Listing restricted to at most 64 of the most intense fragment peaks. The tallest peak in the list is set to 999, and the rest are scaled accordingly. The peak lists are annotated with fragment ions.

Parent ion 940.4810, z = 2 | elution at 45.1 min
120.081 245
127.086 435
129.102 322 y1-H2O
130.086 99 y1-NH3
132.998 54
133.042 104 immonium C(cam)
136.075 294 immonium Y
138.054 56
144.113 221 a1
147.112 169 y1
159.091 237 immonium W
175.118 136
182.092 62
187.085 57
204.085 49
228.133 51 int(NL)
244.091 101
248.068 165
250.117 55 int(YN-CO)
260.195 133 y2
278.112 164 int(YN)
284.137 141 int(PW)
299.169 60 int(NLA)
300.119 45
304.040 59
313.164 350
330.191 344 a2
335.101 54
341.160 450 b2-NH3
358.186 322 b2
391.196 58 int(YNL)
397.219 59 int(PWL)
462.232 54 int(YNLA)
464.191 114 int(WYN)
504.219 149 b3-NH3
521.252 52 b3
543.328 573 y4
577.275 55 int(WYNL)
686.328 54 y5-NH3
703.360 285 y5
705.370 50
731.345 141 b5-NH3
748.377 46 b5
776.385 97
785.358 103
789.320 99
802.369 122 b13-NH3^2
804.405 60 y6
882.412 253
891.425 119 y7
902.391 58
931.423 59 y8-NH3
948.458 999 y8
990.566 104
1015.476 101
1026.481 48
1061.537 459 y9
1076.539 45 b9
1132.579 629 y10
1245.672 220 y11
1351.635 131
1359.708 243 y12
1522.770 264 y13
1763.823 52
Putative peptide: (carb)-KWYNLAIGSTC(cam)PWLK
Reliability: very strong, 98%
Calculated monoisotopic mass: 1878.9451 Da | Share of listed intensity explained: 73% | Backbone bonds with an ion: 12 of 14 | Species: Homo sapiens | Neutral mass: 1878.947 Da | Order not fixed by the main ion series: K1-W2, P12-W13

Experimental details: organism=Homo sapiens. Conditions of this sample: material: urine; clinical group: healthy; extract: protein fraction (ultrafiltration retentate, digested); fraction: fraction 6; method: LC-MS/MS, Q Exactive. MS2 fragmentation method: HCD.